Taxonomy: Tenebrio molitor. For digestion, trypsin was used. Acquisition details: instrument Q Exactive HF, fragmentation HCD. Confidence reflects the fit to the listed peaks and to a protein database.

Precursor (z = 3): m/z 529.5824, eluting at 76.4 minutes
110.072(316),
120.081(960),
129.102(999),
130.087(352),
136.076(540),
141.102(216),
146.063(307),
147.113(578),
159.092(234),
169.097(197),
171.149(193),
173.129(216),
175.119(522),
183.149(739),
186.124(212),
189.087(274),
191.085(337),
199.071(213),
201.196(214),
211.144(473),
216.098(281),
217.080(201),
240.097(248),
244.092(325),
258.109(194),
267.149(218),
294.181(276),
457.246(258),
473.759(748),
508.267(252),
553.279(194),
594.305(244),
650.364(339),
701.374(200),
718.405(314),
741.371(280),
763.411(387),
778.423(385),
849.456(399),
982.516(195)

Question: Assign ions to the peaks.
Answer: {"147.113": "y1 +K", "294.181": "y2 +F", "457.246": "y3 +Y", "594.305": "y4 +H", "741.371": "y5 +F", "982.516": "y7 +LQ", "129.102": "y1-H2O", "130.087": "y1-NH3", "191.085": "a2", "110.072": "imm H", "120.081": "imm F", "136.076": "imm Y"}

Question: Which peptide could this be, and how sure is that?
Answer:
#1 MSEQELQFHYFK (prob. 99%)